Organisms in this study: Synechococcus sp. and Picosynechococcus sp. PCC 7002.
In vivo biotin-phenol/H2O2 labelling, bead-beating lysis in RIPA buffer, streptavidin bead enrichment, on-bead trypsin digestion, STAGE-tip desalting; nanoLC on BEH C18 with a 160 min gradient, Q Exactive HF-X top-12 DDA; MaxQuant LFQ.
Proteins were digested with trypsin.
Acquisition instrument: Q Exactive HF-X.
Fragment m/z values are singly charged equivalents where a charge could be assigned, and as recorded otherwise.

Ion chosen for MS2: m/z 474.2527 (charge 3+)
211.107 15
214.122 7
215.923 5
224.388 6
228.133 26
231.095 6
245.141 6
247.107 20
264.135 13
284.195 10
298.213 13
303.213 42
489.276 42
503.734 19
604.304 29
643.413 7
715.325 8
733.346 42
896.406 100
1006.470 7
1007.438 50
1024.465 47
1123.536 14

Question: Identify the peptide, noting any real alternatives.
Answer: IALVQYEDGEKR - firm, 99%

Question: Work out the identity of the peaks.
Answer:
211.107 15 unassigned
214.122 7 unassigned
215.923 5 unassigned
224.388 6 unassigned
228.133 26 internal VQ
231.095 6 unassigned
245.141 6 y(4)^2+
247.107 20 unassigned
264.135 13 unassigned
284.195 10 internal ALV
298.213 13 b(3)
303.213 42 y(2)
489.276 42 y(4)
503.734 19 y(8)-H2O^2+
604.304 29 y(5)
643.413 7 unassigned
715.325 8 unassigned
733.346 42 y(6)
896.406 100 y(7)
1006.470 7 unassigned
1007.438 50 y(8)-NH3
1024.465 47 y(8)
1123.536 14 y(9)

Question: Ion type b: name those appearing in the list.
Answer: b3.

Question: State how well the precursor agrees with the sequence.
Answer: Theoretical m/z = 474.2525, thus error = +0.3 ppm.

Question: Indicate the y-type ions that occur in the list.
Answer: y2, y4, y5, y6, y7, y8 and y9.